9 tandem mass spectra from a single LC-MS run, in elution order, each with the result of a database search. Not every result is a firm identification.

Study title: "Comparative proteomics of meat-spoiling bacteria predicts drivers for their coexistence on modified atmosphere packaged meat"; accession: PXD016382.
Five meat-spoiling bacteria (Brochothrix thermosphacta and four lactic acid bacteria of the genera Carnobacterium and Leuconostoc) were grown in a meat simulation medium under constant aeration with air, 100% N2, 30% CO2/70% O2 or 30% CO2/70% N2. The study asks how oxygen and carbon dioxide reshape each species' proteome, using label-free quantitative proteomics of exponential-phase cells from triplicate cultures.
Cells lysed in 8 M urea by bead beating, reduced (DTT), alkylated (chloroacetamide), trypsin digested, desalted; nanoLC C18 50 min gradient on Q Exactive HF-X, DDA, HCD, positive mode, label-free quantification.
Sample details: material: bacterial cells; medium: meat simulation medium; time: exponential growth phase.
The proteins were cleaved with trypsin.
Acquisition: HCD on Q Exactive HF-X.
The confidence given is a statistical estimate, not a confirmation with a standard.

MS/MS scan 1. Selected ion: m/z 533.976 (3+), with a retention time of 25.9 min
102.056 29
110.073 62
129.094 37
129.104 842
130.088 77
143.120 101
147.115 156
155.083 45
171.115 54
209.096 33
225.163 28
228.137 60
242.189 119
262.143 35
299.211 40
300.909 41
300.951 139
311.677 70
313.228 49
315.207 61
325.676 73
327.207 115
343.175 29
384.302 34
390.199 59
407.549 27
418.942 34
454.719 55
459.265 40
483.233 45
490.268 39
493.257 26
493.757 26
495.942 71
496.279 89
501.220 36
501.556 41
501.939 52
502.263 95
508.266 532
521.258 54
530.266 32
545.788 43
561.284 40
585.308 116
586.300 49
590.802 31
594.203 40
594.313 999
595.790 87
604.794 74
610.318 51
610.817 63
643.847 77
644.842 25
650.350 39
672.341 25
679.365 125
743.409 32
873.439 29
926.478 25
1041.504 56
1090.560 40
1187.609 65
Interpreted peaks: 129.104 [y1-H2O] | 130.088 [y1-NH3] | 143.120 [internal AV-CO] | 147.115 [y1] | 155.083 [internal PG] | 171.115 [internal AV] | 225.163 [b2-NH3] | 242.189 [b2] | 262.143 [y2] | 299.211 [internal KAV] | 313.228 [b3] | 495.942 [y14+++] | 496.279 [y14+++ 13C] | 508.266 [y9-H2O++] | 545.788 [y10++] | 561.284 [y5] | 585.308 [y11-H2O++] | 594.313 [y11++] | 643.847 [y12++] | 679.365 [y13++] | 743.409 [y14++] | 1090.560 [y10] | 1187.609 [y11]
Potential peptides:
1. LKAVPGTNTRPTTDK isolated at M+1 (confidence 0.70)
2. IKAVPGTNTRPTTDK isolated at M+1 (confidence 0.30)
Observed mass: 1598.906 Da (M+1 peak)

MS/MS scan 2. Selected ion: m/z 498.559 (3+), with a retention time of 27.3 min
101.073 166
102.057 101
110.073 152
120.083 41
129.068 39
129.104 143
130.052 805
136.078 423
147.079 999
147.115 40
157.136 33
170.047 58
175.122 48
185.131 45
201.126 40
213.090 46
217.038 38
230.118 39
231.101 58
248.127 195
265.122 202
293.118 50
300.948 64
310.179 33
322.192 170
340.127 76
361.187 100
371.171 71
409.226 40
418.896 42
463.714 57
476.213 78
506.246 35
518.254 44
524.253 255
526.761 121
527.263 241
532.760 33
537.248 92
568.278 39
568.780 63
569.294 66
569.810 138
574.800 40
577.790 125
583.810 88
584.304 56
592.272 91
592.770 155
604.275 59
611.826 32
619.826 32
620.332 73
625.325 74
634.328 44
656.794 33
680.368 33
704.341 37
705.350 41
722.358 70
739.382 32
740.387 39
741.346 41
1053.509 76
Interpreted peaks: 101.073 [Imm-Q] | 102.057 [Imm-E] | 110.073 [Imm-H] | 120.083 [Imm-F] | 136.078 [Imm-Y] | 175.122 [y1] | 265.122 [a2] | 293.118 [b2] | 361.187 [y3] | 371.171 [y6++] | 463.714 [y8++] | 476.213 [y4] | 537.248 [y9++] | 592.272 [y10-H2O++] | 592.770 [y10-NH3++] | 604.275 [y5] | 656.794 [y11-H2O++]
Potential peptides:
1. YEQFGQHQN(+0.98)GER (confidence 0.98)
Modifications: deamidation on N9
Source protein: ATP-dependent helicase/nuclease subunit A (addA, A0A7Z8G4J8)
Observed mass: 1492.655 Da

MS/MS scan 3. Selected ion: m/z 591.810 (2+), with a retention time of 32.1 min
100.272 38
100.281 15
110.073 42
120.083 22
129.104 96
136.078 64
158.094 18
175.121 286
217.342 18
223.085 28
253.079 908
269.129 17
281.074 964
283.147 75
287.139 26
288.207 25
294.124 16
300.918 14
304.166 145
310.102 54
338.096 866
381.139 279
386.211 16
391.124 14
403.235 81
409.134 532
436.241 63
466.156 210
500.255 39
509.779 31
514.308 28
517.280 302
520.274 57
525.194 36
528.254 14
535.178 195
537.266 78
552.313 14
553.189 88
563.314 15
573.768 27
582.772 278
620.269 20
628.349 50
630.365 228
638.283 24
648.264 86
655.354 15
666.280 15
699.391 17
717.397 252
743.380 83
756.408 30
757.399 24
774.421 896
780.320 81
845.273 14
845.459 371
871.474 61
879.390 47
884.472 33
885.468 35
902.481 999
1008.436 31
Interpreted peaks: 120.083 [Imm-F] | 136.078 [Imm-Y] | 158.094 [y1-NH3] | 175.121 [y1] | 269.129 [b4-NH3++] | 283.147 [a2] | 288.207 [y2] | 436.241 [y7++] | 509.779 [y8++] | 514.308 [y4] | 628.349 [y5] | 743.380 [y6] | 871.474 [y7]
Potential peptides:
1. YFKDNPELR isolated at M+1 (confidence 0.90)
Modifications: none
Source protein: Protein RecA (recA, A0A2R8A241)
Observed mass: 1181.605 Da (M+1 peak)

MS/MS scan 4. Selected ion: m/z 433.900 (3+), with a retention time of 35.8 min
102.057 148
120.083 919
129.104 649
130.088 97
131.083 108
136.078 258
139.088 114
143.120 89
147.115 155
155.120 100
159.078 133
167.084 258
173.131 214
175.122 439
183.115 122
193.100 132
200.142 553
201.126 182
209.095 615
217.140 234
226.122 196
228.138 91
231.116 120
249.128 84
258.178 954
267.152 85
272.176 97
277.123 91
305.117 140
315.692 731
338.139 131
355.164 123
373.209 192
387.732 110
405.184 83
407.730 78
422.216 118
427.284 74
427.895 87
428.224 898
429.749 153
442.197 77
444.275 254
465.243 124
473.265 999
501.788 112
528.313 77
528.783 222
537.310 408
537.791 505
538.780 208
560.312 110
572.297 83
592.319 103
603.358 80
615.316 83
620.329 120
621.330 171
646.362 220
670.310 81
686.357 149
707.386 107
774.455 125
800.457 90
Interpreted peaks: 102.057 [Imm-E] | 173.131 [internal SL-CO] | 175.122 [y1] | 183.115 [internal SL-H2O] | 201.126 [internal SL] | 209.095 [b2-NH3] | 226.122 [b2] | 258.178 [y4++] | 315.692 [y5++] | 338.139 [b3-NH3] | 355.164 [b3] | 373.209 [y6++] | 427.284 [y3-NH3] | 427.895 [prec-H2O+++] | 428.224 [prec-NH3+++] | 429.749 [y7++] | 442.197 [b4] | 473.265 [y8++] | 528.783 [y9-H2O++] | 537.791 [y9++] | 670.310 [b6]
Potential peptides:
1. KN(-17.03)ESLDDALRR (confidence 0.75)
2. something unlisted (confidence 0.25)
Observed mass: 1298.678 Da

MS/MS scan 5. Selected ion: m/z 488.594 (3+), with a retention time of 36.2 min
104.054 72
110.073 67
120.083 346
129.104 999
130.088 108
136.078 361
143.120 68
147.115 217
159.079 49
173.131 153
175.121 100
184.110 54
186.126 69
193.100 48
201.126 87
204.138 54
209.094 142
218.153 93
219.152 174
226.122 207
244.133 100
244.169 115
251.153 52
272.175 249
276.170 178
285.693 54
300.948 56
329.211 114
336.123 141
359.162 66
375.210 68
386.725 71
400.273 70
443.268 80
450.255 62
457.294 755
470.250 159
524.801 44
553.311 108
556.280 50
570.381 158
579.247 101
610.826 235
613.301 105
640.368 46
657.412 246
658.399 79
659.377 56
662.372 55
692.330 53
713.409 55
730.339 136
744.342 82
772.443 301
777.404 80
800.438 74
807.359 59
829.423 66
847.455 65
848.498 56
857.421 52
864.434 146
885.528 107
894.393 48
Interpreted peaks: 136.078 [Imm-Y] | 173.131 [internal SL-CO] | 175.121 [y1] | 186.126 [internal GK] | 201.126 [internal SL] | 226.122 [b2-H2O] | 244.133 [b2] | 272.175 [y2] | 285.693 [y5++] | 329.211 [y6++] | 336.123 [internal N(+0.98)GY] | 359.162 [b3] | 386.725 [y7++] | 400.273 [y3] | 443.268 [y8++] | 450.255 [y12+++] | 457.294 [y4] | 524.801 [y9++] | 553.311 [y10++] | 570.381 [y5] | 579.247 [b5] | 610.826 [y11++] | 657.412 [y6] | 692.330 [b6] | 772.443 [y7] | 807.359 [b7] | 885.528 [y8] | 894.393 [b8]
Potential peptides:
1. DKN(+0.98)GYLDSLGKPR (confidence 0.98)
Modifications: deamidation on N3
Observed mass: 1462.760 Da

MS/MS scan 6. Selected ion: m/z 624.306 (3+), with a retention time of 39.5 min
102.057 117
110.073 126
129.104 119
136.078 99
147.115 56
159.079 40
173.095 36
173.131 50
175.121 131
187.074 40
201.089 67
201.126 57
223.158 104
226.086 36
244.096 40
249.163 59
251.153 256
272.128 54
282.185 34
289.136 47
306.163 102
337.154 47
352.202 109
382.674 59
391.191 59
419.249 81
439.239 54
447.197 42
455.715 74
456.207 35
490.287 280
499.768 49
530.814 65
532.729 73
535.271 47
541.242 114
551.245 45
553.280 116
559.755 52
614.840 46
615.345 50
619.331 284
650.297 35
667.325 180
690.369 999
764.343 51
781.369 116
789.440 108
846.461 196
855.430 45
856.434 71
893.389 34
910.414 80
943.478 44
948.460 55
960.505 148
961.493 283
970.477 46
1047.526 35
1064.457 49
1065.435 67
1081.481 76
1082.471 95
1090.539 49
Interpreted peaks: 102.057 [Imm-E] | 110.073 [Imm-H] | 173.095 [internal AE-CO] | 175.121 [y1] | 201.089 [internal AE] | 223.158 [a2] | 226.086 [internal NE-H2O] | 244.096 [internal NE] | 251.153 [b2] | 272.128 [internal N(+0.98)GV] | 289.136 [y2-NH3] | 306.163 [y2] | 352.202 [b3] | 382.674 [b7-NH3++] | 391.191 [b7++] | 419.249 [y3] | 439.239 [b4] | 447.197 [b8-NH3++] | 455.715 [b8++] | 490.287 [y4] | 532.729 [b10-H2O++] | 535.271 [b5-H2O] | 553.280 [b5] | 619.331 [y5] | 650.297 [b6-NH3] | 667.325 [b6] | 690.369 [y6] | 764.343 [b7-NH3] | 781.369 [b7] | 789.440 [y7] | 846.461 [y8] | 893.389 [b8-NH3] | 910.414 [b8] | 943.478 [y9-H2O] | 961.493 [y9] | 1064.457 [b10-H2O] | 1065.435 [b10-NH3] | 1082.471 [b10] | 1090.539 [y10]
Potential peptides:
1. HLTSNNNEN(+0.98)GVAEAIMR (confidence 0.60)
2. HLTSNNNENGVAEAIMR isolated at M+1 (confidence 0.35)
Source protein: Cof-type HAD-IIB family hydrolase (CKN69_07005, A0A2R8A337)
Observed mass: 1869.896 Da

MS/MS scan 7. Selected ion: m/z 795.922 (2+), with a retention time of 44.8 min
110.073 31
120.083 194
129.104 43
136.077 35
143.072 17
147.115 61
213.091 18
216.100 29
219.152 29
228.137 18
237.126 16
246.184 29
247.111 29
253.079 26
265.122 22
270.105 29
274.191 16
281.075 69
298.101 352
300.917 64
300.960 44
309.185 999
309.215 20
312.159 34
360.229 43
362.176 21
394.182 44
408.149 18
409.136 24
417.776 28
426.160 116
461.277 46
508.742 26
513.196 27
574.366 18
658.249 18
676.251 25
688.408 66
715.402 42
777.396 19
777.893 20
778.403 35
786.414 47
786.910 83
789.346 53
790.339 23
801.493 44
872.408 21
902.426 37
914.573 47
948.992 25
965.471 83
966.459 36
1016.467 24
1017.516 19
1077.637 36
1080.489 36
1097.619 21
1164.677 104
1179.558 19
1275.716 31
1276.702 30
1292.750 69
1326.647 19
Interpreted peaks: 110.073 [Imm-H] | 129.104 [y1-H2O] | 136.077 [Imm-Y] | 147.115 [y1] | 216.100 [internal QS] | 228.137 [internal IN] | 246.184 [y2] | 270.105 [a2] | 298.101 [b2] | 360.229 [y3] | 408.149 [b3-H2O] | 409.136 [b3-NH3] | 426.160 [b3] | 461.277 [y4] | 508.742 [b8++] | 513.196 [b4] | 574.366 [y5] | 658.249 [b5-H2O] | 676.251 [b5] | 688.408 [y6] | 715.402 [y12++] | 786.414 [prec-H2O++] | 786.910 [prec-NH3++] | 789.346 [b6] | 801.493 [y7] | 902.426 [b7] | 914.573 [y8] | 1016.467 [b8] | 1077.637 [y9] | 1164.677 [y10] | 1275.716 [y11-NH3] | 1292.750 [y11] | 1326.647 [b11-H2O]
Potential peptides:
1. C(+57.02)HQSYLINLTNVK isolated at M+1 (confidence 0.99)
Modifications: carbamidomethylation on C1
Observed mass: 1589.829 Da (M+1 peak)

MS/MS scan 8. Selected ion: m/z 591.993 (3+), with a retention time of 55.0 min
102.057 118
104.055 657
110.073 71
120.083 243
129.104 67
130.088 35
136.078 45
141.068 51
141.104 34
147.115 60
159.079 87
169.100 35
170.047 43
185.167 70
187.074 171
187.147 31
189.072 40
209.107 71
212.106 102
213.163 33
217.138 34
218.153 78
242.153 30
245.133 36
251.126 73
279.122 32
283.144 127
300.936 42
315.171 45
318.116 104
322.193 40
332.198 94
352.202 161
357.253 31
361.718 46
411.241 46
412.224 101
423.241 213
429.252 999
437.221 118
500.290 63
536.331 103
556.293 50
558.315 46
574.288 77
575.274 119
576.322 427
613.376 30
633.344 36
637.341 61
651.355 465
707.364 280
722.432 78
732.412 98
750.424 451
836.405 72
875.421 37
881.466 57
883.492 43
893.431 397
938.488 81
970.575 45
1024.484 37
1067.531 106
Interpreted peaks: no assignments
Potential peptides: no reliable match
Observed mass: 1772.957 Da

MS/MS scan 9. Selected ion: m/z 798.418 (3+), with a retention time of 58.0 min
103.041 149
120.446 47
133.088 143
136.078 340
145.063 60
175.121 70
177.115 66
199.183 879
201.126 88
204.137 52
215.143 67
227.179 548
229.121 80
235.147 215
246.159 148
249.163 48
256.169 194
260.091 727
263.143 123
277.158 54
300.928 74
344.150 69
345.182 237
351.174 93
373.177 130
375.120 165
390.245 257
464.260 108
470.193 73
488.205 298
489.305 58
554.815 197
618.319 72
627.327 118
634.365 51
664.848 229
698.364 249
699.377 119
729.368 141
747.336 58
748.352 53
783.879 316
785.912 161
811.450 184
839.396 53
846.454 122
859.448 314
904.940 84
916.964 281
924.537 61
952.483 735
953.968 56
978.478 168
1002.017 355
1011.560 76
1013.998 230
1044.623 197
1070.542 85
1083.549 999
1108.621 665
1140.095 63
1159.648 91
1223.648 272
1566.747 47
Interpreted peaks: 136.078 [Imm-Y] | 175.121 [y1] | 199.183 [a2] | 227.179 [b2] | 235.147 [internal YV-CO] | 246.159 [y2] | 249.163 [internal IY-CO] | 263.143 [internal YV] | 277.158 [internal IY] | 390.245 [b3] | 664.848 [y12++] | 729.368 [y13++] | 785.912 [y14++] | 846.454 [y8] | 859.448 [y15++] | 916.964 [y16++] | 952.483 [y17++] | 1002.017 [y18++] | 1083.549 [y19++] | 1140.095 [y20++]
Potential peptides:
1. IIYVADFIEPNRDFPGVAEAR isolated at M+1 (confidence 0.90)
Modifications: none
Observed mass: 2392.232 Da (M+1 peak)